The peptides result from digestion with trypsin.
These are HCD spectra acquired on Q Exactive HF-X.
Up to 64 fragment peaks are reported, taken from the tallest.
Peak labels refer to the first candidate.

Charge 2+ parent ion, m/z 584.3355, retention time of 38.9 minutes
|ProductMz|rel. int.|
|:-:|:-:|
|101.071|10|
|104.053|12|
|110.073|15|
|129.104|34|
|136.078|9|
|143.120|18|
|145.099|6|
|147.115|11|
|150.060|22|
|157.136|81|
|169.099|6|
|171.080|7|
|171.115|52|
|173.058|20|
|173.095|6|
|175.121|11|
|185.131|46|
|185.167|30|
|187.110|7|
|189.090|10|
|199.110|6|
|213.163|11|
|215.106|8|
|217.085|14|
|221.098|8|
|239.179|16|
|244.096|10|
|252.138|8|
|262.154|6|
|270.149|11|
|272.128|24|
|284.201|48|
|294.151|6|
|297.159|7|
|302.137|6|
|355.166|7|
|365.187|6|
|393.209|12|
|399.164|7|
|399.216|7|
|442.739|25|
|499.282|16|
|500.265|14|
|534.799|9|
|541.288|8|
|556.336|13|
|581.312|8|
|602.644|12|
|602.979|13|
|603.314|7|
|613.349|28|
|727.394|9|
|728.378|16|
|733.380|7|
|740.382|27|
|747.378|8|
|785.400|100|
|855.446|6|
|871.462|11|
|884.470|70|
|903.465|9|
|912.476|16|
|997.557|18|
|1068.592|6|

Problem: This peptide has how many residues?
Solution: 11 residues long.

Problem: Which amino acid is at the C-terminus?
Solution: Arginine, symbol R.

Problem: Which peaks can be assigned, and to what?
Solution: 175.121 y1+ | 262.154 y2+ | 399.216 y3+ | 500.265 y4+ | 613.349 y5+ | 728.378 y6+ | 785.400 y7+ | 884.470 y8+ | 442.739 y8++ | 997.557 y9+ | 499.282 y9++ | 1068.592 y10+ | 534.799 y10++ | 171.115 b2+ | 284.201 b3+ | 143.120 a2+ | 157.136 internal AI-CO | 173.058 internal GD | 185.131 internal AI | 185.167 internal IV-CO | 213.163 internal IV | 272.128 internal VGD | 110.073 immonium H

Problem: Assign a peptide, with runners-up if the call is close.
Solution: VAIVGDLTHSR
Chance of being right: 0.99

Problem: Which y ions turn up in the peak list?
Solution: y1, y2, y3, y4, y5, y6, y7, y8, y9 and y10.

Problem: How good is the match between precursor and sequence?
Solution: Error in ppm: +13.4 (calculated m/z 584.3277).